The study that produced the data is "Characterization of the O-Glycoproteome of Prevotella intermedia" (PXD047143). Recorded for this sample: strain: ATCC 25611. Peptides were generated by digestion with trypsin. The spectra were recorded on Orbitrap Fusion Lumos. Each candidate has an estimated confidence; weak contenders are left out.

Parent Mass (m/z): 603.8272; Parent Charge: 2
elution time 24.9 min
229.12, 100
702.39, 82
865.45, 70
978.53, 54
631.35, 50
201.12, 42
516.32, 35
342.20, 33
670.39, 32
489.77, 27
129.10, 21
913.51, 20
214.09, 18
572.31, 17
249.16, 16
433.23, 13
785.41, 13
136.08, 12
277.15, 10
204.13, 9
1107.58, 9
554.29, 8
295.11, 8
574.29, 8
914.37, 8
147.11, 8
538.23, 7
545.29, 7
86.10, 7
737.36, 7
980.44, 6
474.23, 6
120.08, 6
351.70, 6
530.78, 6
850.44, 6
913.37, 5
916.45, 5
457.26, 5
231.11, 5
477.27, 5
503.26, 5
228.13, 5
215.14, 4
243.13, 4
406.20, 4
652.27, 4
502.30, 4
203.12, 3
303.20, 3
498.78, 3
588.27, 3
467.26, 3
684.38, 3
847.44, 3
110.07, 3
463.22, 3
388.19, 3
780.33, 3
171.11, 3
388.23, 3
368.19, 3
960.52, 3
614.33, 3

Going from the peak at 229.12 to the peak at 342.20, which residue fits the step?
Subtraction gives 113.08, which matches the residue mass of leucine or isoleucine (L/I) (113.08).

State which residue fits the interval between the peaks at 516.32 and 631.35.
Gap 115.03: aspartate (D), residue mass 115.03.

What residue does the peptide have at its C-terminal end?
Lysine, i.e. K.

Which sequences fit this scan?
#1 VELYADNVRK - confident

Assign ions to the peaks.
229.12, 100 [b2]
702.39, 82 [y6]
865.45, 70 [y7]
978.53, 54 [y8]
631.35, 50 [y5]
201.12, 42 [a2]
516.32, 35 [y4]
342.20, 33 [b3]
670.39, 32 [?]
489.77, 27 [y8(2+)]
129.10, 21 [y1-18]
913.51, 20 [?]
214.09, 18 [?]
572.31, 17 [?]
249.16, 16 [int(LY-28)]
433.23, 13 [y7(2+)]
785.41, 13 [?]
136.08, 12 [Y immonium]
277.15, 10 [int(LY)]
204.13, 9 [?]
1107.58, 9 [y9]
554.29, 8 [y9(2+)]
295.11, 8 [?]
574.29, 8 [?]
914.37, 8 [?]
147.11, 8 [y1]
538.23, 7 [?]
545.29, 7 [y9-18(2+)]
86.10, 7 [L/I immonium]
737.36, 7 [?]
980.44, 6 [?]
474.23, 6 [?]
120.08, 6 [?]
351.70, 6 [y6(2+)]
530.78, 6 [b9(2+)]
850.44, 6 [?]
913.37, 5 [?]
916.45, 5 [?]
457.26, 5 [?]
231.11, 5 [?]
477.27, 5 [?]
503.26, 5 [?]
228.13, 5 [?]
215.14, 4 [int(EL-28)]
243.13, 4 [int(EL)]
406.20, 4 [int(ELY)]
652.27, 4 [?]
502.30, 4 [?]
203.12, 3 [?]
303.20, 3 [?]
498.78, 3 [?]
588.27, 3 [?]
467.26, 3 [?]
684.38, 3 [y6-18]
847.44, 3 [y7-18]
110.07, 3 [?]
463.22, 3 [int(LYAD)]
388.19, 3 [int(ELY-18)]
780.33, 3 [?]
171.11, 3 [?]
388.23, 3 [?]
368.19, 3 [?]
960.52, 3 [y8-18]
614.33, 3 [y5-17]
Likely also present: FM[+15.9949]KDPAAQVGK [z=2] - y2 204.13, b2 295.11, y3 303.20, y5 502.30, b4 538.23, y7 670.39, y8 785.41, y9 913.51